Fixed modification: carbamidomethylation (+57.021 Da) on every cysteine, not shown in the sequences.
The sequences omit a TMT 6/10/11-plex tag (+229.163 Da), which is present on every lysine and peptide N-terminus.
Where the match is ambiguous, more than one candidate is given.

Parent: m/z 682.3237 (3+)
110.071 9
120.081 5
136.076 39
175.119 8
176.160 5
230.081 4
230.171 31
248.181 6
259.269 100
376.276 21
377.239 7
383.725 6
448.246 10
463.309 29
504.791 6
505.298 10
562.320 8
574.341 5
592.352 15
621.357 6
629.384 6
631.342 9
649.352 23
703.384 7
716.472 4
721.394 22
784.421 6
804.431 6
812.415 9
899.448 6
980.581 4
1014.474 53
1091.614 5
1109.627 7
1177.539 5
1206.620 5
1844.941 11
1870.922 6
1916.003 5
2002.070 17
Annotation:
m/z 120.081: imm F
m/z 136.076: imm Y
m/z 230.171: intact tag
m/z 376.276: y1
m/z 377.239: b1
m/z 463.309: y2
m/z 505.298: b2
m/z 562.320: b3
m/z 574.341: y3-H2O
m/z 592.352: y3
m/z 621.357: a4
m/z 631.342: b4-H2O
m/z 649.352: b4
m/z 703.384: y4-H2O
m/z 721.394: y4
m/z 784.421: a5
m/z 804.431: y5-CH4SO
m/z 812.415: b5
m/z 899.448: b6
m/z 1014.474: b7
m/z 1177.539: b8
Suggested sequence: FQGSYSDYM[+15.9949]EESK
Conf.: almost certain, 99%
Close rivals: none found
Modified residues: oxidation on M9
Calculated monoisotopic mass: 2043.9501 Da
Share of listed intensity explained: 59%
Protein match: Uncharacterized ABC transporter ATP-binding protein YfmR (yfmR, O06476)
Observed mass: 2043.949 Da

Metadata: Source species: Bacillus subtilis PY79. Experimental condition: strain: PY79; material: mature spores; extract: high pH reversed-phase peptide fraction; fraction: 2. Enzyme: trypsin. Source instrument: Orbitrap Fusion.